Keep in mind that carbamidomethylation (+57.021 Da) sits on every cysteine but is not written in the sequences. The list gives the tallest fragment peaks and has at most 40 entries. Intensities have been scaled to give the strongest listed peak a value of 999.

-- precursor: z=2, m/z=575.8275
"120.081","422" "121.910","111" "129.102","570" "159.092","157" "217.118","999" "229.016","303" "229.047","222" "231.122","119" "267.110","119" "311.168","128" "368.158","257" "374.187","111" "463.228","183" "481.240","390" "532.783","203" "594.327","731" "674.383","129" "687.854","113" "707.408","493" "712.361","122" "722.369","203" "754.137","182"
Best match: [Acetyl]-SHTILLVQPT
Assignment confidence: very high
Modified residues: acetylation on the N-terminus
Formula: C52H87N13O16
Theoretical neutral mass: 1149.6394 Da
Mass error: +0.9 ppm
Intensity explained: 51%
Cleavages seen: 6 of 9
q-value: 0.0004
Protein match: Enhancer of rudimentary homolog (ERH, P84090)
Residues: 2-11
Observed mass: 1149.640 Da
Labelled peaks:
y2 217.118
b2 267.110
b3 368.158
b4 481.240
b5 594.327
b6 707.408
b4-H2O 463.228

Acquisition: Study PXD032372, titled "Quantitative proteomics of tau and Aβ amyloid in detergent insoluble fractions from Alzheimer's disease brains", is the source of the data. This one is from Homo sapiens. Sample conditions: material: frontal cortex; clinical group: Alzheimer's disease. The enzyme used for digestion was Lys-N. Fragmentation was carried out by HCD, with Orbitrap Eclipse as the instrument.